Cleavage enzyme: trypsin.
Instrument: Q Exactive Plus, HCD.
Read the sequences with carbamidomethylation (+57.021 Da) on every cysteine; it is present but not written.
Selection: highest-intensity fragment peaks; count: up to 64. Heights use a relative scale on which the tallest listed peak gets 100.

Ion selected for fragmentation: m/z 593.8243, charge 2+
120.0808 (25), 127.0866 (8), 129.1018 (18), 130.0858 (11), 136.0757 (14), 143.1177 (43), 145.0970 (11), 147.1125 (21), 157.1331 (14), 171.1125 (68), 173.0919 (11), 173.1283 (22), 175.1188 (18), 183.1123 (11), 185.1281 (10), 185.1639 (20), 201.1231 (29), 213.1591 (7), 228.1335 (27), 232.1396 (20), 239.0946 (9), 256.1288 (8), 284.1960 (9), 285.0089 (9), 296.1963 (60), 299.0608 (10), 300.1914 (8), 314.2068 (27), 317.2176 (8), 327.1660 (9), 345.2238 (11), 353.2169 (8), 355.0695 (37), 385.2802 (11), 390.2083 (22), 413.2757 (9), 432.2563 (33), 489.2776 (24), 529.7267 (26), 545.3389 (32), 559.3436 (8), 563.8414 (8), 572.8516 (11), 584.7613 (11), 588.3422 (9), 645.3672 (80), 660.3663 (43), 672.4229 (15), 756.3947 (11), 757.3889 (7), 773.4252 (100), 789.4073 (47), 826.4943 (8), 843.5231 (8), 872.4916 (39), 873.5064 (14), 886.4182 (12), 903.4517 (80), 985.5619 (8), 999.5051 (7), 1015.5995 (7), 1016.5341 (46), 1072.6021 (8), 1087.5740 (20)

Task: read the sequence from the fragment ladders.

The precursor ion (m/z 593.8243, charge 2+) has a neutral mass of 1185.634 Da.

y ladder, read from the C-terminal end, beginning with water plus a proton (19.018):
y1 175.1188: +156.1010 = R
y2 232.1396: +57.0208 = G
y3 345.2238: +113.0842 = L/I
y4 432.2563: +87.0325 = S
y5 545.3389: +113.0826 = L/I
y6 660.3663: +115.0274 = D
y7 789.4073: +129.0410 = E
y8 903.4517: +114.0444 = N
y9 1016.5341: +113.0824 = L/I
y10 1087.5740: +71.0399 = A
MH+ exceeds the last y ion by 99.07, corresponding to V

b ladder as read from the N-terminus, with a proton (1.007) as the base:
b2 171.1125: +170.1052 = a gap that fits A + V, or G + L/I (order open)
b3 284.1960: +113.0835 = L/I

The spectrum is assigned to VALNEDLSIGR, calculated mass 1185.635 Da. The mass differences alone cannot distinguish L from I.

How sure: confident, 99%
Ion assignments: 903.4517 = y8, 171.1125 = b2, 296.1963 = int(LSI-H2O), 789.4073 = y7, 1016.5341 = y9, 143.1177 = a2, 660.3663 = y6, 432.2563 = y4, 545.3389 = y5, 314.2068 = int(LSI), 232.1396 = y2, 1087.5740 = y10, 175.1188 = y1, 886.4182 = y8-NH3, 345.2238 = y3, 284.1960 = b3, 999.5051 = y9-NH3